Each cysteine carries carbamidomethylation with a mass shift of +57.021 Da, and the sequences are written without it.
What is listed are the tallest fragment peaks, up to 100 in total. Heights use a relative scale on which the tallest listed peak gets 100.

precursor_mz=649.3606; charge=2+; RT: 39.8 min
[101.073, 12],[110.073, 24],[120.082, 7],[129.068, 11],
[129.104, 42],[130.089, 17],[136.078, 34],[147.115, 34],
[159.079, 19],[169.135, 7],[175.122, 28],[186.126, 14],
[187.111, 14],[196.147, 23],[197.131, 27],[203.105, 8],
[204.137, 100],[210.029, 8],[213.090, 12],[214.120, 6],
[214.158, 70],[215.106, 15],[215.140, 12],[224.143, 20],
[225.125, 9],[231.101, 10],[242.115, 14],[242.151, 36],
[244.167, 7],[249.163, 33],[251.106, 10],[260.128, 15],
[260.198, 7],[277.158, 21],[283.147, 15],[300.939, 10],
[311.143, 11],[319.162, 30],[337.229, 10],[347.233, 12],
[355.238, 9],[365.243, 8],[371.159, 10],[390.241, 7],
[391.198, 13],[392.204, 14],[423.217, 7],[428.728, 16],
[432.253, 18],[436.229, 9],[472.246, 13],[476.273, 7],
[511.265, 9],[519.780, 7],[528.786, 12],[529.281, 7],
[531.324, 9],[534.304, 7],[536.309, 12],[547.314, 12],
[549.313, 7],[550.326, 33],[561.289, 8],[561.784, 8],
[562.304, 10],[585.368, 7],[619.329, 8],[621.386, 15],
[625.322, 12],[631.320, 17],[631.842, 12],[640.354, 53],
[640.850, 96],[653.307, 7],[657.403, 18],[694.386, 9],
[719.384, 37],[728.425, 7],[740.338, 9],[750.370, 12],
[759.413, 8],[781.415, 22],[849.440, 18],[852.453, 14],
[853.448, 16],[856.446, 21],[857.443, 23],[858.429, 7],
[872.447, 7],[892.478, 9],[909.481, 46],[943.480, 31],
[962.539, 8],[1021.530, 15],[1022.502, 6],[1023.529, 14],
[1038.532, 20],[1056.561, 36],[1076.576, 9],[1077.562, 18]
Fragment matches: 147.115 = y1 | 204.137 = y2 | 319.162 = y3 | 432.253 = y4 | 531.324 = y5 | 719.384 = y7 | 856.446 = y8 | 428.728 = y8++ | 943.480 = y9 | 472.246 = y9++ | 1056.561 = y10 | 528.786 = y10++ | 242.151 = b2 | 355.238 = b3 | 129.104 = y1-H2O | 130.089 = y1-NH3 | 186.126 = y2-H2O | 187.111 = y2-NH3 | 519.780 = y10-H2O++ | 224.143 = b2-H2O | 225.125 = b2-NH3 | 337.229 = b3-H2O | 562.304 = b5-NH3 | 619.329 = b6-NH3 | 750.370 = b7-NH3 | 849.440 = b8-NH3 | 962.539 = b9-NH3 | 1076.576 = b10-H2O | 1077.562 = b10-NH3 | 101.073 = a1 | 214.158 = a2 | 640.354 = parent-H2O++ | 640.850 = parent-NH3++ | 110.073 = imm. H
Peptide: QILSHGMVLDGK (confidence 99%)
Theoretical neutral mass: 1296.6860 Da
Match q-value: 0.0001
Protein match: Isoleucine--tRNA ligase (ileS, A0A1D2JR27)
Precursor neutral mass: 1296.707 Da
Order not shown by the fragments: Q1-I2, G6-M7

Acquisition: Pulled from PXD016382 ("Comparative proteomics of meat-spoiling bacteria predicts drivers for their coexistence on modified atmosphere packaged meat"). The sample: material: bacterial cells; medium: meat simulation medium; time: exponential growth phase. Protein cleavage by trypsin. The spectra come from Q Exactive HF-X, and fragmentation was by HCD.